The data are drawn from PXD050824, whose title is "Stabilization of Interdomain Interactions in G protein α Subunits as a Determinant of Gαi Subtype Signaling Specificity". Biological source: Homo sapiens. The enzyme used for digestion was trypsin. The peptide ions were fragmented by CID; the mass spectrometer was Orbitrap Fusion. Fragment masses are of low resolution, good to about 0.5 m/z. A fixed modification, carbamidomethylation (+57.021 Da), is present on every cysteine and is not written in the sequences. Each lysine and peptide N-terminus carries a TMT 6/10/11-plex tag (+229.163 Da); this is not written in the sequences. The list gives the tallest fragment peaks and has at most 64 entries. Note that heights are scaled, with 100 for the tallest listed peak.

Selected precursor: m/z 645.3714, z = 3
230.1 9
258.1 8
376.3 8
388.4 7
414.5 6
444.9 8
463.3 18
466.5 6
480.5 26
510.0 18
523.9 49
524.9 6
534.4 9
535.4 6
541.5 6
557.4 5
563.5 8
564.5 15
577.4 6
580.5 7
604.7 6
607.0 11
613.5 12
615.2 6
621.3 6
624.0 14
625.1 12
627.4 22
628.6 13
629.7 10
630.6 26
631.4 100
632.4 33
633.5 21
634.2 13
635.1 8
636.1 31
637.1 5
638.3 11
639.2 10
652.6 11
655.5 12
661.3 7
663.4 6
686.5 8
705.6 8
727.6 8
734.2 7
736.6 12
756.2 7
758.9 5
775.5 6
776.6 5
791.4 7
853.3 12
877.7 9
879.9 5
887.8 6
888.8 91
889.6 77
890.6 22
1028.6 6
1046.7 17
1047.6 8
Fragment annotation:
  376.3 y1 +K
  463.3 y2 +S
  534.4 y3 +A
  631.4 y4 +P
  791.4 y5 +C
  888.8 y6 +P
  444.9 y6²⁺
  580.5 y9²⁺ +PSS
  775.5 b3 +SKT
  388.4 b3²⁺
  480.5 b5²⁺ +PS
  1046.7 b6 +S
  523.9 b6²⁺
  652.6 b8²⁺ +PC
  736.6 b10²⁺ +PA
  613.5 y4-H2O
  1028.6 b6-H2O
  563.5 b7-H2O²⁺
  727.6 b10-H2O²⁺
  632.4 y4+i
  1047.6 b6+i
Putative peptide: SKTPSSPCPASK
ID confidence: 0.99
Elemental formula: C75[13C]12H147N18[15N]3O25S
Calculated monoisotopic mass: 1933.0911 Da
Matched intensity: 47%
Backbone bonds with an ion: 8 of 11
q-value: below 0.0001
Stretches of unproven order: S1-T3, P4-S5